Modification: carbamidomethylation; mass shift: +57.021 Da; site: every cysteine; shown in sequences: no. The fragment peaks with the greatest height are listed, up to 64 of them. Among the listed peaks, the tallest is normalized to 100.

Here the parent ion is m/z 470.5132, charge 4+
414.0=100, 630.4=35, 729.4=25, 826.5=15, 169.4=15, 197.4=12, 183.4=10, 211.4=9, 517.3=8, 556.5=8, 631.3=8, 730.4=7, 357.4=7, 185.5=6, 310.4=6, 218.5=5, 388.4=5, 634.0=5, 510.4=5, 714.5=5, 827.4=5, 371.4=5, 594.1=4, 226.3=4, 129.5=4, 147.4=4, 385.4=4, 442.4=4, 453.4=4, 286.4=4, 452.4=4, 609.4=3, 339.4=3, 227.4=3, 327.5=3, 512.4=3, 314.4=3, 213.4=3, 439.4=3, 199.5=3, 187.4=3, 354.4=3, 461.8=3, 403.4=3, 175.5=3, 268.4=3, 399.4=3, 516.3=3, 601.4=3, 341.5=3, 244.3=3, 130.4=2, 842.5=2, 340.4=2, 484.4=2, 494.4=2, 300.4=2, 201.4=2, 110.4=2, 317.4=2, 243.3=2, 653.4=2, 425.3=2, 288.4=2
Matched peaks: y11(2+) at 634.0; b4 at 399.4; y4 at 516.3; y5 at 653.4
Call: VLGETIKDALGEHILDR
Posterior probability: 90%
Not ruled out: none
PTMs: none | Elemental formula: C82H139N23O27 | Explained intensity: 3%

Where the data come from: The sample material stems from Salmonella phage SPN3US. Experimental condition: material: cells; medium: M9CA medium with glucose. Digestion enzyme: trypsin. Acquisition instrument: Orbitrap Fusion Lumos. Fragment masses are of low resolution, good to about 0.5 m/z.